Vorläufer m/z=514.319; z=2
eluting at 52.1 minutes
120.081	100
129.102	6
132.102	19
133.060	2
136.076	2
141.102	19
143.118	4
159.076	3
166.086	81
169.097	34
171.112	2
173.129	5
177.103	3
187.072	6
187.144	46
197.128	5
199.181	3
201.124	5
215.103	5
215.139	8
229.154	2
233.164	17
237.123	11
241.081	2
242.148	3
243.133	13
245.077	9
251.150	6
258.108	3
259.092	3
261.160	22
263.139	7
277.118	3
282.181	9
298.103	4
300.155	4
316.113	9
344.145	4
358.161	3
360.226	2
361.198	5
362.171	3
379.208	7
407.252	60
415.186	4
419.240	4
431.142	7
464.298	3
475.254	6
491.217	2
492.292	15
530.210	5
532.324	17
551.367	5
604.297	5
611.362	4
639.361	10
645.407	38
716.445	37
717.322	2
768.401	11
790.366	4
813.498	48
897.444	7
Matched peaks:
- 120.081: immonium F
- 141.102: internal-PA-CO
- 166.086: y1
- 169.097: internal-PA
- 187.144: a2
- 197.128: b2-H2O
- 215.139: b2
- 263.139: y2
- 282.181: internal-IPA
- 407.252: y7++
- 419.240: y3
- 532.324: y4
- 551.367: internal-PAIIR
- 645.407: y5
- 716.445: y6
- 813.498: y7
Putative peptide: TIPAIIRPF
Match confidence: 0.99
From protein: FAST kinase domain-containing protein 1, mitochondrial (FASTKD1, Q53R41)
Species: Homo sapiens

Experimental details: This one is from Homo sapiens. The sample: strain: HEK 293T; extract: chymotrypsin digest. Digestion of the proteins employed chymotrypsin. Tandem mass spectra were obtained on Q Exactive by means of HCD fragmentation.